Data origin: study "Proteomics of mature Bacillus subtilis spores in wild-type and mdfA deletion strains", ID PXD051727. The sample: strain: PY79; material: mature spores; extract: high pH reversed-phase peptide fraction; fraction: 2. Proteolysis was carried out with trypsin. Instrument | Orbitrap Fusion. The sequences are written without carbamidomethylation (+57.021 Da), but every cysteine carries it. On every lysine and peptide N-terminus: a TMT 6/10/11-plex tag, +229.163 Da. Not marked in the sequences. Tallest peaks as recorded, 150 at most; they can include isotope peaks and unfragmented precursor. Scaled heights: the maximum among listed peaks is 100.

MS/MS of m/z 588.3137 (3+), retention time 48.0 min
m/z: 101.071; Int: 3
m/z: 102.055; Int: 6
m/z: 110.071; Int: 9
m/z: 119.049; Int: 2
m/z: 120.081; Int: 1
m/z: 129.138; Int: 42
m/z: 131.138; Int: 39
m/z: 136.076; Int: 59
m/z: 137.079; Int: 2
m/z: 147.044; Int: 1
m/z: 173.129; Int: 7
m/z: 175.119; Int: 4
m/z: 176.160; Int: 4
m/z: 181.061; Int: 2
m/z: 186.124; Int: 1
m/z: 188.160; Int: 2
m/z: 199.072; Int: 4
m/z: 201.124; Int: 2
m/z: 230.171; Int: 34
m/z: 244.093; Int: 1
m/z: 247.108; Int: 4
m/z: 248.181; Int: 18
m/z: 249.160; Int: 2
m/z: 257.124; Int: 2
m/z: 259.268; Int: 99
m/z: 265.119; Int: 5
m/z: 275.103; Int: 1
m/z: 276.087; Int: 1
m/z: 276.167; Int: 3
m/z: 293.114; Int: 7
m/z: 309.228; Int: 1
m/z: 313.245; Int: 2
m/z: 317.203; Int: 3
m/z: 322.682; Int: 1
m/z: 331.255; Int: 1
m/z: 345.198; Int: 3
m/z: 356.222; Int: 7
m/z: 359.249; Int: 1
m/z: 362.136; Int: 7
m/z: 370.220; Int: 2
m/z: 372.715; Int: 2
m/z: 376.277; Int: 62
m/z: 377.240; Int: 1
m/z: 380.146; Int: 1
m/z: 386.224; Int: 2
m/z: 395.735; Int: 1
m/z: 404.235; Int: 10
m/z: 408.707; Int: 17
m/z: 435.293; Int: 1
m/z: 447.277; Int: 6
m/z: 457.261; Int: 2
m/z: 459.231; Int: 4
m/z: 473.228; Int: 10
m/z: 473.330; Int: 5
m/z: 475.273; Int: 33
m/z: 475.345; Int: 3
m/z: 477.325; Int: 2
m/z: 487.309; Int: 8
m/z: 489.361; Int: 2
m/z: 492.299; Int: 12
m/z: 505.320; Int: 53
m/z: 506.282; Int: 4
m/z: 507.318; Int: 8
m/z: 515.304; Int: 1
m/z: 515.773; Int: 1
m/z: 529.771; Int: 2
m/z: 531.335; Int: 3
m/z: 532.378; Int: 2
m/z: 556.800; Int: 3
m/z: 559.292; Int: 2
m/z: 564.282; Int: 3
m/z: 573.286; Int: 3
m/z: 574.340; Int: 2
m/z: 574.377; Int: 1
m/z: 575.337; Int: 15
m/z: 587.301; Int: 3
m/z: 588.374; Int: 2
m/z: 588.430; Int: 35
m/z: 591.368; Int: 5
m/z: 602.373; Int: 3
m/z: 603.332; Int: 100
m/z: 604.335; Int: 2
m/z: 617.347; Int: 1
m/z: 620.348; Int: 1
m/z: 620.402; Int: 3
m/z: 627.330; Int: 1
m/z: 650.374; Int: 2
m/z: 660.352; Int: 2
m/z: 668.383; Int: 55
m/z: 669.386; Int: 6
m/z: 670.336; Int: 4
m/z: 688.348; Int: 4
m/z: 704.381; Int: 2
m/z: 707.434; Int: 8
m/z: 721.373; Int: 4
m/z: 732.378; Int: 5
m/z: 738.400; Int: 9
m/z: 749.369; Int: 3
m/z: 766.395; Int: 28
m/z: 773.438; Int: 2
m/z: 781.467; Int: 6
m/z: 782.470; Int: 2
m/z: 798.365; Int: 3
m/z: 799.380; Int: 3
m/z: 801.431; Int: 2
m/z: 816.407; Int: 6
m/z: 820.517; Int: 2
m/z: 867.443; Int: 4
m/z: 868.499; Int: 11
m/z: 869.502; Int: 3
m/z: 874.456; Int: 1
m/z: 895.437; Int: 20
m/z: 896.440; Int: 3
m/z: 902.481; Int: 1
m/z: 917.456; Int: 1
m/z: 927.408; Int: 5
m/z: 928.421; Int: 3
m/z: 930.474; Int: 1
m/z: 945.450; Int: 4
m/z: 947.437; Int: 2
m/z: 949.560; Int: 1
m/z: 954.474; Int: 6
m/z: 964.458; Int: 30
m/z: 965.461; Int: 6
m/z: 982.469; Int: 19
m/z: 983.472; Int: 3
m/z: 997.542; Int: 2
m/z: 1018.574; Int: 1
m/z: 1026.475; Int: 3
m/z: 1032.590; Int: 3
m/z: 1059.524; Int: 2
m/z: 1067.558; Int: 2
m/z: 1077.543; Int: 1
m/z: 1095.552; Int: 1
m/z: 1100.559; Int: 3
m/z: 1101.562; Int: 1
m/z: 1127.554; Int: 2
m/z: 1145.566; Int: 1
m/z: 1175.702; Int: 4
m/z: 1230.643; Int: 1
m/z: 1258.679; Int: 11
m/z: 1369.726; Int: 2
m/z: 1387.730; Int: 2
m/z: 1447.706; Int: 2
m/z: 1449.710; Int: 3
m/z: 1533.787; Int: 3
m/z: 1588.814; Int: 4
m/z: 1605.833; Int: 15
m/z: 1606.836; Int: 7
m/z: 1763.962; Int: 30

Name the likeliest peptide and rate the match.
SSAQYESLYEK, 0.99

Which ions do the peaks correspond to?
imm Q at 101.071, imm E at 102.055, tag reporter at 129.138, tag reporter at 131.138, imm Y at 136.076, imm Y iso1 at 137.079, internal-SL-CO at 173.129, internal-SL at 201.124, intact tag at 230.171, internal-YE-CO at 265.119, internal-YE-H2O at 275.103, internal-YE at 293.114, b1+ at 317.203, y1-NH3+ at 359.249, internal-YES-H2O at 362.136, y1+ at 376.277, internal-YES at 380.146, b2-H2O+ at 386.224, b2+ at 404.235, a3+ at 447.277, b3-H2O+ at 457.261, b3+ at 475.273, y2-H2O+ at 487.309, y2+ at 505.320, a4+ at 575.337, b4+ at 603.332, b4+ iso1 at 604.335, y3-H2O+ at 650.374, y3+ at 668.383, y3+ iso1 at 669.386, a5+ at 738.400, b5-NH3+ at 749.369, b5+ at 766.395, y4+ at 781.467, y4+ iso1 at 782.470, a6+ at 867.443, y5+ at 868.499, y5+ iso1 at 869.502, b6+ at 895.437, b6+ iso1 at 896.440, a7+ at 954.474, b7-H2O+ at 964.458, b7-H2O+ iso1 at 965.461, b7+ at 982.469, b7+ iso1 at 983.472, y6+ at 997.542, a8+ at 1067.558, b8-H2O+ at 1077.543, b8+ at 1095.552
Another precursor seems to contribute: REEGDEISLMK, 3+, precursor 588.99. Ions: y2+ at 507.318, y3+ at 620.402, y4+ at 707.434, b5+ at 816.407, y5+ at 820.517, b6+ at 945.450, y6+ at 949.560, b8+ at 1145.566